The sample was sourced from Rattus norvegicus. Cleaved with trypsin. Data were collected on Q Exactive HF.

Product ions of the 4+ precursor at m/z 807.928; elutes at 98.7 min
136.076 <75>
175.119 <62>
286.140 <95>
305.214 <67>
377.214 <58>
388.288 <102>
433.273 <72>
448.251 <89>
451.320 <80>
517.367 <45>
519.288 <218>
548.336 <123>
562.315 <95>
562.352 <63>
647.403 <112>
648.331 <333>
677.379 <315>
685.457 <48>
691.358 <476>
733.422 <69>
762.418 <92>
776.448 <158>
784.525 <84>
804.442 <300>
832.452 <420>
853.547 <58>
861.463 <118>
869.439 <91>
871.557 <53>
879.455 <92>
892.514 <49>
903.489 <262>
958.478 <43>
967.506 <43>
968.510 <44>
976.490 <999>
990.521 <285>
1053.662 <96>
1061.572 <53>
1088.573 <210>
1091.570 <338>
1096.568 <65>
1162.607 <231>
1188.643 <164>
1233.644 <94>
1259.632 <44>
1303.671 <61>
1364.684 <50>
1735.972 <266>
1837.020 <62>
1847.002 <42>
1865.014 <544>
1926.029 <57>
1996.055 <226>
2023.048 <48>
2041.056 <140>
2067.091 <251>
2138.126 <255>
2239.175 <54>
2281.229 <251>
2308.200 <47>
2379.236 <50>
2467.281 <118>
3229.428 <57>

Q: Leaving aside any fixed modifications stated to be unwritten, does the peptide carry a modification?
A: Yes. The peptide carries the following: a TMTpro tag on the N-terminus and a TMTpro tag on K10.

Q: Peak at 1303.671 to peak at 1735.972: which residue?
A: The residue matching the gap of 432.301 is lysine (K) with a TMTpro tag, residue mass 432.302.

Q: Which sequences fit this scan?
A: [TMTpro]-QEELGDLVDK[TMTpro]EMAATSAAIEAATTR (prob. 0.99)

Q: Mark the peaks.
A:
b6 976.490
b11 1865.014
b3 691.358
y8 832.452
y11 1091.570
y6 648.331
internal DK[TMTpro]E 677.379
b4 804.442
y10 990.521
b10 1735.972
y9 903.489
b14 2138.126
b13 2067.091
y12 1162.607
b12 1996.055
y5 519.288
b8 1188.643
a4 776.448
y17 2041.056
internal DK[TMTpro] 548.336
b5 861.463
internal VDK[TMTpro] 647.403
internal LGD 286.140
b2 562.315
y13 1233.644
y4 448.251
b1 433.273
intact tag 305.214
internal K[TMTpro]E 562.352
y1 175.119
a11 1837.020
b9 1303.671
y3 377.214
y16 1926.029
b15 2239.175
b17-H2O 2379.236
y14 1364.684
y17-H2O 2023.048
b16-H2O 2308.200
b6-H2O 958.478
b11-H2O 1847.002